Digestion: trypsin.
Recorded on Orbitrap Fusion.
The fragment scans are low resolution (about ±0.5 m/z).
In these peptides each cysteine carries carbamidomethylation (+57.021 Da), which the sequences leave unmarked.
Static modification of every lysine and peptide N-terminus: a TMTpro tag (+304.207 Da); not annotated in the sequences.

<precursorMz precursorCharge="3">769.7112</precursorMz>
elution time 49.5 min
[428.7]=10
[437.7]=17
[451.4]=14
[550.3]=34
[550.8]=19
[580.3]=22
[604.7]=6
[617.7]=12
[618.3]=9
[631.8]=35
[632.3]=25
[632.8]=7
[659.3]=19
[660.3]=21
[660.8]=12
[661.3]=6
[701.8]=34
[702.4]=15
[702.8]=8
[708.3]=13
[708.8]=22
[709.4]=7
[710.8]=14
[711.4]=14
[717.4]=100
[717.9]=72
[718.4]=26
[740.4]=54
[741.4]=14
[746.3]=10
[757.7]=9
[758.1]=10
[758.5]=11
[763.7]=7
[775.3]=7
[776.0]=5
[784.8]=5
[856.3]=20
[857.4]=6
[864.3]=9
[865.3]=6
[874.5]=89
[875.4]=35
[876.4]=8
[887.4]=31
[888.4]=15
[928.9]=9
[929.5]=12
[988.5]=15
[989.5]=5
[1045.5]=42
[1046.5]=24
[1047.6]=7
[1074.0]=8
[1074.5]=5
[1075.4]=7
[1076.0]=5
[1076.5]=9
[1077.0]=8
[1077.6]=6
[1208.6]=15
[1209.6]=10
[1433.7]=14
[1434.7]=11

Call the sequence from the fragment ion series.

Precursor (3+) at m/z 769.7112: neutral mass 2306.112 Da.

The y series is read from the C-terminus and starts from water plus a proton (19.018):
y1 451.4: +432.4 = K(+304.21)
y2 580.3: +128.9 = E
y3 740.4: +160.1 = C(+57.02)
y4 887.4: +147.0 = F
y5 988.5: +101.1 = T
y6 1045.5: +57.0 = G
y7 1208.6: +163.1 = Y
y9 1433.7: +225.1 = tentatively P + Q, order unknown
Last y ion to MH+: 873.4 = tentatively H + K(+304.21), after taking off the terminal +304.21, order unknown

b series (read from the N-terminus; start 1.007, a proton):
b(n) 659.3: +658.3 = an unassigned stretch
b(n) 746.3: +87.0 = S
b(n) 874.5: +128.2 = Q

What the steps support is [gap 658.3]SQ[gap 225.1]YGTFCEK; they leave the rest open.

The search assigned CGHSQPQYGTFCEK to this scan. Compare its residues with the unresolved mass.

The gap of 658.3 is (tmtpro)-C(cam)GH, calculated 658.318.
The gap of 225.1 is PQ, calculated 225.111.
The whole peptide comes to 2306.107 Da, against 2306.112 measured.

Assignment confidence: 0.99
Assignments: 437.7 (b5²⁺); 451.4 (y1); 550.3 (b7²⁺); 580.3 (y2); 604.7 (y7²⁺); 631.8 (b8²⁺); 659.3 (b3); 701.8 (b10-H2O²⁺); 708.3 (y9-H2O²⁺); 710.8 (b10²⁺); 717.4 (y9²⁺); 740.4 (y3); 741.4 (y3 isotope); 746.3 (b4); 763.7 (precursor-H2O³⁺); 775.3 (b11-H2O²⁺); 856.3 (b5-H2O or b12-NH3²⁺); 864.3 (b12²⁺); 874.5 (b5); 875.4 (b5 isotope); 887.4 (y4); 888.4 (y4 isotope); 928.9 (b13²⁺); 988.5 (y5); 989.5 (y5 isotope); 1045.5 (y6); 1046.5 (y6 isotope); 1208.6 (y7); 1209.6 (y7 isotope); 1433.7 (y9); 1434.7 (y9 isotope)